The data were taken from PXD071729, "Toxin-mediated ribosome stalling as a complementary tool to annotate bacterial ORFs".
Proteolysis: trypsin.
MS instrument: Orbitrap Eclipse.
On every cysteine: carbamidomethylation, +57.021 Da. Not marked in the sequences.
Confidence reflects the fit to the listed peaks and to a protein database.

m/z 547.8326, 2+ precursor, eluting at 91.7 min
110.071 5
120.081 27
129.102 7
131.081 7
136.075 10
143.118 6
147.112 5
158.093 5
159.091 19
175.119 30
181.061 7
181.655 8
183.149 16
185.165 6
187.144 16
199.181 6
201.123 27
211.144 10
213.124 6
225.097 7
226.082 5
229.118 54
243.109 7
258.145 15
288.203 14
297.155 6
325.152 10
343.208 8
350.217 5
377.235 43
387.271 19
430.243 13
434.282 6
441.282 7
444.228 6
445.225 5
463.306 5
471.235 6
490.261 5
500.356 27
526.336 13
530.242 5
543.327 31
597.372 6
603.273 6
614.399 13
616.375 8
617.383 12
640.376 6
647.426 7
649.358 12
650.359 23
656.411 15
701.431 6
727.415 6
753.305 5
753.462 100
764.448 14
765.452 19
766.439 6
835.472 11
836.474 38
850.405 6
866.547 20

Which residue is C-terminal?
Arginine [R].

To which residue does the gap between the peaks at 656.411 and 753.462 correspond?
The gap is 97.051, which matches proline (P), residue mass 97.053.

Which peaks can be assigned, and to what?
y1 +R at 175.119; y3 +PA at 343.208; y4 +S at 430.243; y5 +L at 543.327; y6 +L at 656.411; y7 +P at 753.462; y7 2+ at 377.235; y8 +L at 866.547; b2 +VE at 229.118; y1-NH3 at 158.093; a2 at 201.123

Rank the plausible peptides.
  VELPLLSPAR	0.99

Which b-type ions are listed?
b2.

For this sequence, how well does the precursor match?
Calc. m/z 547.8320, error +1.0 ppm.

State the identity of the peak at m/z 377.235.
The signal at m/z 377.235 corresponds to y7 2+, namely the last 7 residues (PLLSPAR), charge 2+.

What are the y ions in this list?
y1, y3, y4, y5, y6, y7 and y8.